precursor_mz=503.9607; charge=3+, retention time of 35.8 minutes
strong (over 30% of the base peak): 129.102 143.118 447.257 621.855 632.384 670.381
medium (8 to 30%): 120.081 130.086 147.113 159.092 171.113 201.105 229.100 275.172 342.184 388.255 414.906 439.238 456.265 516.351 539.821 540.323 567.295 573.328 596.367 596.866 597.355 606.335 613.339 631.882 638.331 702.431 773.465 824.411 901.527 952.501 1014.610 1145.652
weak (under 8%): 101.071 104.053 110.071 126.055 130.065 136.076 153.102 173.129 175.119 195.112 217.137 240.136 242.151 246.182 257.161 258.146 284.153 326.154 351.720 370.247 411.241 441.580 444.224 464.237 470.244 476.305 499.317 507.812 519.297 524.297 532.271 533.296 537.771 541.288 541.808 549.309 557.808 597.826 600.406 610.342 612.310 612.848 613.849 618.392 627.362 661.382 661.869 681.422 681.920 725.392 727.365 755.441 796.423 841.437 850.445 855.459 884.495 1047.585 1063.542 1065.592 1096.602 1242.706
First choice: GLPPMLQAWKLQK (prob. 99%)
Modified residues: none | Formula: C71H116N18O16S | Monoisotopic mass: 1508.8537 Da | Mass error: +4.3 ppm | Protein match: MazG family protein (Amuc_0571, B2UPD1) | Location: 148-160 | Taxon: Akkermansia muciniphila | Neutral mass: 1508.860 Da | Order taken from the database: G1-L2
Annotated peaks: y1 at 147.113, y2 at 275.172, y3 at 388.255, y4 at 516.351, y5 at 702.431, y5 2+ at 351.720, y6 at 773.465, y7 at 901.527, y8 at 1014.610, y8 2+ at 507.812, y9 at 1145.652, y9 2+ at 573.328, y10 at 1242.706, y10 2+ at 621.855, y10 3+ at 414.906, y11 2+ at 670.381, y11 3+ at 447.257, b2 at 171.113, y1-H2O at 129.102, y1-NH3 at 130.086, y2-H2O at 257.161, y2-NH3 at 258.146, y3-H2O at 370.247, y7-NH3 at 884.495, y10-NH3 2+ at 613.339, y11-NH3 2+ at 661.869, b2-H2O at 153.102, a2 at 143.118, internal PP at 195.112, internal PM-CO at 201.105, internal PM at 229.100, internal LQ at 242.151, internal PPM at 326.154, internal PML at 342.184, internal LPPM at 439.238, internal PMLQ at 470.244, internal PPMLQ at 567.295, internal PPMLQA at 638.331, internal PMLQAW at 727.365, imm(Q) at 101.071, imm(M) at 104.053, imm(W) at 159.092

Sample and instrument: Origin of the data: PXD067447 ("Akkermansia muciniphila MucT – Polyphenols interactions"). This sample is of Akkermansia muciniphila ATCC BAA-835 origin. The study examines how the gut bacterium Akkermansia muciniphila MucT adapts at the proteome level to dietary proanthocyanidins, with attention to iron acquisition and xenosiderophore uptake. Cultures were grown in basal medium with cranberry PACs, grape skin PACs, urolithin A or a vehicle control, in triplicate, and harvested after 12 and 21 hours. Recorded for this sample: strain: MucT (ATCC BAA-835); material: cells; medium: basal medium; treatment: vehicle control; time: 21 h. The proteins underwent trypsin digestion. Instrument: Orbitrap Exploris 480; fragmentation: HCD.